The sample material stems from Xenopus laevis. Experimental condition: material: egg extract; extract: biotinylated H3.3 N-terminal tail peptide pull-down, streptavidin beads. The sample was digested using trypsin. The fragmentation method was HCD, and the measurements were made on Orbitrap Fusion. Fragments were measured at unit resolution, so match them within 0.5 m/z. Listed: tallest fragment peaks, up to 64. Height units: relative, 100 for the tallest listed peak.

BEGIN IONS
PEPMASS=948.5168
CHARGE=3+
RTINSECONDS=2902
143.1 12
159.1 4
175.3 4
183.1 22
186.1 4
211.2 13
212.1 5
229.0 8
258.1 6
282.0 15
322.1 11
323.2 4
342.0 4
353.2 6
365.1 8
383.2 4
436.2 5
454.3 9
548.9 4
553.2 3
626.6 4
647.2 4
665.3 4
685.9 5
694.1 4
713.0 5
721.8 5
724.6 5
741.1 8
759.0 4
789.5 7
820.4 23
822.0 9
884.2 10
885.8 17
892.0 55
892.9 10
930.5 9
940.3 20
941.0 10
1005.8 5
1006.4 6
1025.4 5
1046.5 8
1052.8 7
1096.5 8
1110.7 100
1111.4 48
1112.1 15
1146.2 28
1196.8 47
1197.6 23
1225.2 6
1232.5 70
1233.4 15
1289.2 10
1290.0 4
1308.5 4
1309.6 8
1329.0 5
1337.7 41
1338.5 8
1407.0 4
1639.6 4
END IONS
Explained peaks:
m/z 1096.5: y(10)
m/z 548.9: y(10)++
m/z 1309.6: y(12)
m/z 713.0: y(13)++
m/z 647.2: y(17)+++
m/z 1005.8: y(18)++
m/z 1110.7: y(20)++
m/z 741.1: y(20)+++
m/z 1146.2: y(21)++
m/z 1196.8: y(22)++
m/z 1232.5: y(23)++
m/z 822.0: y(23)+++
m/z 1337.7: y(25)++
m/z 892.0: y(25)+++
m/z 553.2: b(6)
m/z 258.1: y(2)-H2O
m/z 143.1: a(2)
m/z 353.2: a(4)
Proposed sequence: AVPLATAPIAEQRTDNVPAATVRQPEK [90%]
Mods: none
Explained intensity: 50%
From protein: Coatomer subunit gamma (copg1.S, A0A974HM99)
Location: 578-604
Protein's organism: Xenopus laevis
Precursor neutral mass: 2842.529 Da